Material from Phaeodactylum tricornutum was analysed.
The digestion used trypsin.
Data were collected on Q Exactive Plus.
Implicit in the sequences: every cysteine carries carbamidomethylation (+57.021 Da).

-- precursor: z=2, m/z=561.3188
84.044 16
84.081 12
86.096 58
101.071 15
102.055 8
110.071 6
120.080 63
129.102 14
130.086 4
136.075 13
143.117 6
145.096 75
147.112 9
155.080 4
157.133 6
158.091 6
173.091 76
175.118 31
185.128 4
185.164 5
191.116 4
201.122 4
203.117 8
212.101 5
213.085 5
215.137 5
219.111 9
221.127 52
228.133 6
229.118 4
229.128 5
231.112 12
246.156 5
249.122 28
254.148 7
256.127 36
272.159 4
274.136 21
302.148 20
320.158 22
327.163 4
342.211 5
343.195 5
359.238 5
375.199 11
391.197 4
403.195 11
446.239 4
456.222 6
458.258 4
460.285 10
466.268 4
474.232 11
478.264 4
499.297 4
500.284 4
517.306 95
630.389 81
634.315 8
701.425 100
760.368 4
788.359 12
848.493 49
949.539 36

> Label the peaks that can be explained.
175.118 [y1], 246.156 [y2], 359.238 [y3], 460.285 [y4], 517.306 [y5], 630.389 [y6], 701.425 [y7], 848.493 [y8], 949.539 [y9], 173.091 [b2], 274.136 [b3], 158.091 [y1-NH3], 229.128 [y2-NH3], 342.211 [y3-NH3], 499.297 [y5-H2O], 500.284 [y5-NH3], 466.268 [y9-H2O 2+], 155.080 [b2-H2O], 256.127 [b3-H2O], 403.195 [b4-H2O], 474.232 [b5-H2O], 145.096 [a2], 157.133 [internal AI-CO], 185.128 [internal AI], 191.116 [internal FA-CO], 215.137 [internal TL], 219.111 [internal FA], 221.127 [internal TF-CO], 231.112 [internal TF-H2O], 249.122 [internal TF], 254.148 [internal IGT-H2O], 272.159 [internal IGT], 302.148 [internal ATF-H2O], 320.158 [internal ATF], 343.195 [internal AIGT], 391.197 [internal ATFA], 86.096 [L/I immonium], 120.080 [F immonium]

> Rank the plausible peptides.
TATFAIGTLAR, probability 99%

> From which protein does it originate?
RNA helicase (PTTT1_LOCUS44432, A0A8J9X627), residues 3 to 13.

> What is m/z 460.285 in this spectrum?
The identity of the m/z 460.285 peak is y4: the last 4 residues (TLAR), charge 1+.

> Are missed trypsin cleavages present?
It has none.

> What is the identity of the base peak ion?
The peak at m/z 701.425 comes from y7, that is, the last 7 residues (AIGTLAR), charge 1+.